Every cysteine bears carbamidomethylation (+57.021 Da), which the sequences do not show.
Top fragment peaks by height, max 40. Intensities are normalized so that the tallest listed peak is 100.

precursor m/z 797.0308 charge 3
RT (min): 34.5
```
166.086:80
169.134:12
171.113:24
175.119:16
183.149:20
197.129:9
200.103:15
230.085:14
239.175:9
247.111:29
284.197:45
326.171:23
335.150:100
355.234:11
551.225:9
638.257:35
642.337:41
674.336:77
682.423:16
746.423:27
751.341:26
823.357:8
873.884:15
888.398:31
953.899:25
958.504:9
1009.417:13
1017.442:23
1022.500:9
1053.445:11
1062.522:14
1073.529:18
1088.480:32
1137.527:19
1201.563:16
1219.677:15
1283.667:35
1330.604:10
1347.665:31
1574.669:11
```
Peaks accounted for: 175.12 y1 +R, 335.15 y2 +C, 551.23 y4 +TD, 638.26 y5 +S, 751.34 y6 +L, 888.40 y7 +H, 1017.44 y8 +E, 1088.48 y9 +A, 1201.56 y10 +L, 1330.60 y11 +E, 1574.67 y13 +DE, 823.36 y14++ +A, 873.88 y15++ +T, 953.90 y16++ +C, 1053.45 y18++ +AQ, 171.11 b2 +GL, 284.20 b3 +I, 355.23 b4 +A, 1009.42 y17-NH3++, 200.10 int. AQ
Sequences that fit:
1. GLIAQCTADEELAEHLSTDCR - 99%
Calculated mass: 2388.0686 Da; Error: +0.8 ppm; Bond coverage: 17 of 20; Organism: Aliivibrio salmonicida

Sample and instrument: Sample species: Aliivibrio salmonicida LFI1238. Sample details: strain: LFI1238; medium: minimal medium with 1% beta-chitin as sole carbon source; time: mid-exponential phase. Protease for the digest: trypsin. Which instrument and fragmentation? Q Exactive and HCD.